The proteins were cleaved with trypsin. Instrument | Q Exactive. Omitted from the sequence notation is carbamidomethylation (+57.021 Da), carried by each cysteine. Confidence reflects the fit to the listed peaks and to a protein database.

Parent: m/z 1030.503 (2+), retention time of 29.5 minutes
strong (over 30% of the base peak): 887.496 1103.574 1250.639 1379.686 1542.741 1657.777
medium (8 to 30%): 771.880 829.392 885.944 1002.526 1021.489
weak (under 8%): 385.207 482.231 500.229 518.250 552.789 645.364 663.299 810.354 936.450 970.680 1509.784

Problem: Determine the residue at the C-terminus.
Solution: Arginine, R.

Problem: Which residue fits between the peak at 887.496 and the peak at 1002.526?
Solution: The gap comes to 115.030. The residue that fits is aspartate (D), residue mass 115.027.

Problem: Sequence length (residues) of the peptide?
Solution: Residue count: 18.

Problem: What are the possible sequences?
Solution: TSTIDYEFTDGGKEVELR 0.99

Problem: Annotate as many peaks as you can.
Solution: [(1657.78, "y14"), (1250.64, "y11"), (1379.69, "y12"), (1103.57, "y10"), (1542.74, "y13"), (887.50, "y8"), (1002.53, "y9"), (771.88, "y13^2"), (829.39, "y14^2"), (1021.49, "precursor-H2O^2"), (885.94, "y15^2"), (518.25, "b5"), (936.45, "y16^2"), (385.21, "b4-H2O"), (645.36, "y5"), (663.30, "b6-H2O"), (810.35, "b7")]

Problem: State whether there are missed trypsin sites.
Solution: 1, C-terminal to K13.

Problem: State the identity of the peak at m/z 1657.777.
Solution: m/z 1657.777: y14, the last 14 residues (DYEFTDGGKEVELR), charge 1+.